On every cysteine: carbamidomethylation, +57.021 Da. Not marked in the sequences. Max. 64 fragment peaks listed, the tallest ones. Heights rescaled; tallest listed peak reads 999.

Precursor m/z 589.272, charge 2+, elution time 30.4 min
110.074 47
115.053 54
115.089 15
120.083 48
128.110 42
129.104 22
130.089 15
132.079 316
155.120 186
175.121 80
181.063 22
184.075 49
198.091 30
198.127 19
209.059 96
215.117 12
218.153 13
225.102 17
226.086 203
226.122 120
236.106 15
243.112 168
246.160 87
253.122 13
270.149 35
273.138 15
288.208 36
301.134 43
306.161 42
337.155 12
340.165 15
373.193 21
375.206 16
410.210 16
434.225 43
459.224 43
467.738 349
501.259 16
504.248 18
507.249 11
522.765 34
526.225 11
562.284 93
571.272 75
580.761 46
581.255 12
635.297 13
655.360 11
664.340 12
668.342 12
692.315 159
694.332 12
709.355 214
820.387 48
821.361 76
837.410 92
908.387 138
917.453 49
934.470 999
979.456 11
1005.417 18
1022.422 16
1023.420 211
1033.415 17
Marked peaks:
* 934.470 = y7
* 467.738 = y7²⁺
* 709.355 = y5
* 226.086 = b2-NH3
* 243.112 = b2
* 226.122 = int. QP
* 562.284 = y4
* 837.410 = y6
* 175.121 = y1
* 820.387 = y6-NH3
* 120.083 = immonium F
* 434.225 = y3
* 459.224 = y7-NH3²⁺
* 306.161 = y2
* 373.193 = int. PQF
* 198.127 = int. QP-CO
* 225.102 = b2-H2O
* 340.165 = b3
* 215.117 = a2
Candidate sequences:
1. NQPQFQQMR picked at isotope +1 [90%]
Modifications: none
Molecular formula: C49H77N17O15S
Theoretical neutral mass: 1175.5506 Da
Intensity explained: 55%
Residues whose order the peaks leave open: N1-Q2

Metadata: The sample originates from Homo sapiens. Protease for the digest: trypsin. The fragmentation method was HCD.